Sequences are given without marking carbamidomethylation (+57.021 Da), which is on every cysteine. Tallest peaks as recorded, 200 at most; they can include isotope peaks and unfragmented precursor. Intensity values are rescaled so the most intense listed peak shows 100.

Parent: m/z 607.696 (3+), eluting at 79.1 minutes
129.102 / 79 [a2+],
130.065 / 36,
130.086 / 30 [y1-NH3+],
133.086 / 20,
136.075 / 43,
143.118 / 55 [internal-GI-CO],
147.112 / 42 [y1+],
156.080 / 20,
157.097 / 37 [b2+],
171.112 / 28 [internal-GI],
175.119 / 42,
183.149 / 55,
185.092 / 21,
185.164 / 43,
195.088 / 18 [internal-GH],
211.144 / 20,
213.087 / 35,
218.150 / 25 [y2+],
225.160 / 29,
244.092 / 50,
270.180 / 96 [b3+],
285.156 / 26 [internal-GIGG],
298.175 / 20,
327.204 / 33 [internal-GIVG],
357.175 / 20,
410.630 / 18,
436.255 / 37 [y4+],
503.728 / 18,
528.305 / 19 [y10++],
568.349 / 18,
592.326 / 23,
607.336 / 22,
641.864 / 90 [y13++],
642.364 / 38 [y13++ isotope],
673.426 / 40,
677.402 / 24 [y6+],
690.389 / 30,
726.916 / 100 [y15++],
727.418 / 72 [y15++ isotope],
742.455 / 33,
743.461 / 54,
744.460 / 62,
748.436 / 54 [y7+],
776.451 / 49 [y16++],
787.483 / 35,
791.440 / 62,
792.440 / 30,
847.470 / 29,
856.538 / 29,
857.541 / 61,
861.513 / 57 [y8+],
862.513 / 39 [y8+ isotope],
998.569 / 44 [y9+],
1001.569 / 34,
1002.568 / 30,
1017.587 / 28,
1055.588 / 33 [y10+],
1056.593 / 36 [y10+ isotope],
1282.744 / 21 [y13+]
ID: VGIVGIGGLGHLAIQFAAK
Estimated probability: 0.99
Mods: none
Calculated mass: 1820.0672 Da
Share of listed intensity explained: 52%
Bonds covered: 12 of 18
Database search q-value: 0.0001
Measured neutral mass: 1820.066 Da

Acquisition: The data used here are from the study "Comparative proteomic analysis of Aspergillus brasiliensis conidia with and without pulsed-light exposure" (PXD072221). The sample comes from Aspergillus brasiliensis CBS 101740. Sample conditions: strain: CBS 101740; material: conidia; treatment: untreated control; dose: 0 J/cm2. Enzyme used for proteolysis: trypsin. Instrument | Q Exactive HF.